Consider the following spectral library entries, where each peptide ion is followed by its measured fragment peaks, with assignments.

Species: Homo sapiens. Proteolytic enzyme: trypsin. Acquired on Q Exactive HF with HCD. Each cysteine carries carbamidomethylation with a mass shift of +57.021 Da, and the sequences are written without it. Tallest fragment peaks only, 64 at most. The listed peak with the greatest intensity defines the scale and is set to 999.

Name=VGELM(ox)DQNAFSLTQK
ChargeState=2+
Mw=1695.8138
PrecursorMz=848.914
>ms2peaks
120.081	339 <imm. F>
129.102	915 <a2+>
130.087	256 <y1-NH3+>
136.076	292
147.113	329 <y1+>
157.098	346 <b2+>
175.119	358
185.092	404
210.025	288
211.107	446
214.119	586
226.119	374
229.118	230
230.114	142
256.129	683
257.161	286 <y2-H2O+>
258.145	414 <a3+>
286.140	819 <b3+>
297.155	141
300.156	352 <internal-GEL>
312.179	306
327.166	825
343.161	999
355.161	337
376.219	630 <y3+>
398.203	403
400.230	424
447.188	345 <internal-GELM(ox)>
489.303	146 <y4+>
506.225	626
540.793	149
541.297	216
576.335	564 <y5+>
577.264	353
723.405	373 <y6+>
741.183	280
744.929	137
745.350	151
747.533	144
751.634	222
757.947	344
776.392	296
778.413	498
784.435	718
791.326	289
794.441	479 <y7+>
832.385	346
855.470	304
908.480	334 <y8+>
909.470	220
973.499	470
1020.483	371
1036.548	355 <y9+>
1037.538	151
1051.554	145
1073.528	346
1080.582	934
1122.570	257
1151.560	639 <y10+>
1166.556	146
1234.606	383 <y11-CH4SO+>
1298.614	140 <y11+>
1411.651	145
1412.657	241
Estimated probability: 99%

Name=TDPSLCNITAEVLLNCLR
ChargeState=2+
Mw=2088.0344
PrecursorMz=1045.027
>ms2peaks
147.113	22
157.097	22 <internal-PS-CO>
159.092	33
167.081	128 <internal-PS-H2O>
175.119	144 <y1+>
183.149	26
185.092	98 <internal-PS>
197.093	23
197.129	31
199.181	24
201.124	25 <internal-SL>
211.143	26
217.081	32 <b2+>
226.118	33
228.135	29 <internal-NI>
275.080	52 <internal-CN>
280.165	114 <internal-PSL-H2O>
282.181	29
298.174	41 <internal-PSL>
299.174	29
315.204	30
383.157	108 <b4-H2O+>
388.162	52 <internal-LCN>
401.163	52 <b4+>
448.235	45 <y3+>
458.205	36 <internal-PSLC>
464.213	32
478.233	38
514.253	45 <b5+>
545.251	36 <y4-NH3+>
562.279	251 <y4+>
563.275	40
572.252	38 <internal-PSLCN>
616.676	41
657.343	53
668.299	42
675.363	179 <y5+>
685.331	140 <internal-PSLCNI>
771.429	39 <y6-NH3+>
788.314	40 <b7+>
788.449	247 <y6+>
840.384	40
887.514	253 <y7+>
901.424	116 <b8+>
906.438	42
936.982	98 <y16++>
937.492	142
953.500	48
976.799	43
1016.558	229 <y8+>
1017.530	124
1087.597	305 <y9+>
1171.626	56 <y10-NH3+>
1188.641	999 <y10+>
1301.727	192 <y11+>
1302.727	206 <y11+ isotope>
1415.764	299 <y12+>
1420.780	102
1575.799	400 <y13+>
1578.830	46
1690.863	51
1775.901	54 <y15+>
1855.900	47
Estimated probability: 99%

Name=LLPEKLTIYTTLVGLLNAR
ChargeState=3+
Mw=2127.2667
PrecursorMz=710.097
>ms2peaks
159.091	96
169.097	35
175.119	124 <y1+>
183.151	39
185.093	32
185.164	37
187.144	104 <internal-LT-CO>
197.127	31 <internal-LT-H2O>
199.107	29 <internal-PE-CO>
199.180	338 <a2+>
201.123	109
215.139	43 <internal-LT>
227.103	59 <internal-PE>
227.175	116 <b2+>
228.134	37 <internal-LN>
230.078	29
322.188	36
343.173	53 <y3-NH3+>
346.108	38
355.196	105 <internal-PEK>
360.199	127 <y3+>
363.200	44
376.191	49
456.252	34 <y4-NH3+>
468.281	37 <internal-LPEK>
473.280	134 <y4+>
506.279	118
515.282	118
569.325	65 <internal-PEKLT>
586.365	133 <y5+>
626.361	37 <y6-NH3+>
628.354	46
643.388	999 <y6+>
682.413	68 <internal-PEKLTI>
687.388	41
725.398	347
742.457	819 <y7+>
758.414	42
795.499	44 <b7+>
845.472	120
855.540	174 <y8+>
909.585	44
939.513	48
956.586	142 <y9+>
1029.563	117
1047.591	56
1057.627	133 <y10+>
1220.702	56 <y11+>
Estimated probability: 99%